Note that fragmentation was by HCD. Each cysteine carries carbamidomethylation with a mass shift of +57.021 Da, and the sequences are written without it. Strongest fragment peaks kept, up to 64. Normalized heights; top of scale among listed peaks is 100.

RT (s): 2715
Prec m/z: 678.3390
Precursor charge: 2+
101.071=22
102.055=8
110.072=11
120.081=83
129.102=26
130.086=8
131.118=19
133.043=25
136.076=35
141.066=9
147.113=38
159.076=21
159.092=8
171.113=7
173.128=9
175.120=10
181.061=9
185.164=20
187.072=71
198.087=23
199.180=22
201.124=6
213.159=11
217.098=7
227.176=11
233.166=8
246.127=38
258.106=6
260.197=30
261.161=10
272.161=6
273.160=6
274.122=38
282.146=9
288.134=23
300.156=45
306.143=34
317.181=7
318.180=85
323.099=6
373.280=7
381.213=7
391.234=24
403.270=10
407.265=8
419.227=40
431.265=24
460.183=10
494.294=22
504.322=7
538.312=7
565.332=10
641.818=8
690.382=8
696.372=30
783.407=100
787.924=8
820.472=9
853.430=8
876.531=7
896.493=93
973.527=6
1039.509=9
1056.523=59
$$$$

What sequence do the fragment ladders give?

Since the precursor at m/z 678.3390 has charge 2+, its neutral mass is 1354.663 Da.

y ions read from the C-terminal end; the starting point is water plus a proton (19.018):
y1 147.113: +128.095 = K
y2 260.197: +113.084 = L/I
y3 407.265: +147.068 = F
y4 494.294: +87.029 = S
y5 565.332: +71.038 = A
y6 696.372: +131.040 = M
y7 783.407: +87.035 = S
y8 896.493: +113.086 = L/I
y9 1056.523: +160.030 = C(+57.02)
Last y -> MH+ (whole peptide): 299.15 = a gap that may be L/I + W (this step gives no order)

b ladder, starting at 1.007 for a proton, read from the N-terminus:
b ion 187.072: +186.065 = a gap that may be W, or A + D, or E + G (this step gives no order)
b ion 300.156: +113.084 = L/I
b ion 460.183: +160.027 = C(+57.02)

From these steps alone: <gap 186.065>LCLSMASFLK. L stands for leucine or isoleucine, which have the same mass.

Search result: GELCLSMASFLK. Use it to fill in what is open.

- GE: calculated 186.064, observed 186.065
The whole peptide comes to 1354.662 Da, against 1354.663 measured.

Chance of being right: 99%
Assignments:
147.113	y1
260.197	y2
407.265	y3
494.294	y4
565.332	y5
696.372	y6
783.407	y7
896.493	y8
1056.523	y9
187.072	b2
300.156	b3
460.183	b4
129.102	y1-H2O
130.086	y1-NH3
282.146	b3-H2O
159.076	a2
272.161	a3
173.128	int LS-CO
201.124	int LS
233.166	int FL-CO
246.127	int LC-CO
261.161	int FL
274.122	int LC
288.134	int ASF-H2O
306.143	int ASF
419.227	int ASFL
102.055	imm(E)
120.081	imm(F)
133.043	imm(C(cam))